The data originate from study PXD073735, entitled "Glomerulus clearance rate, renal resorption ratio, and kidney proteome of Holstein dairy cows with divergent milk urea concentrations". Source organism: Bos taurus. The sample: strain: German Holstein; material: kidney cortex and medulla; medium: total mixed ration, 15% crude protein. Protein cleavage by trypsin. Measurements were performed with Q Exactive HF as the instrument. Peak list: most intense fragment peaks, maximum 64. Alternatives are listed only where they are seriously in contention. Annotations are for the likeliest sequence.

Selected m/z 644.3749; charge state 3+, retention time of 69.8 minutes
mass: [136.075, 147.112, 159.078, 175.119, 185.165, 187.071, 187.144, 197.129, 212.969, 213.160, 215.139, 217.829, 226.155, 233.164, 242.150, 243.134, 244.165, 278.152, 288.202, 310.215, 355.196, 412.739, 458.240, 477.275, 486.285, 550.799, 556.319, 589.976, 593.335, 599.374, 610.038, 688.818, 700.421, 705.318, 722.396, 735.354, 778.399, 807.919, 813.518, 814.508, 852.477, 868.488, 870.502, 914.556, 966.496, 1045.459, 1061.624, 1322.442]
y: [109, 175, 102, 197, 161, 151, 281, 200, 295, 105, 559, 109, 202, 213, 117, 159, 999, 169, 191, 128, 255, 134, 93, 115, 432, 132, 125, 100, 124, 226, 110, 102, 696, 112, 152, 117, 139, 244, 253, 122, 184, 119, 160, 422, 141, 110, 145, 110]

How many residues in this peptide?
The peptide is 16 residues long.

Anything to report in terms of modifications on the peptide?
No, none.

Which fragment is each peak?
y1 = 147.112, y2 = 244.165, y4 = 486.285, y5 = 599.374, y6 = 700.421, y7 = 813.518, y8 = 914.556, y9 = 1061.624, b2 = 243.134, b7 = 870.502, y2-H2O = 226.155, y3-H2O = 355.196, b7-H2O = 852.477, b9-H2O^2 = 550.799, a2 = 215.139

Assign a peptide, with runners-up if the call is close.
ELKKEELFTLTLIEPK (confidence 0.99)

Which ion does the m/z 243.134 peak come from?
The peak at m/z 243.134 belongs to b2, i.e. the first 2 residues (EL), charge 1+.

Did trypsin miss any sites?
2, C-terminal to K3 and K4.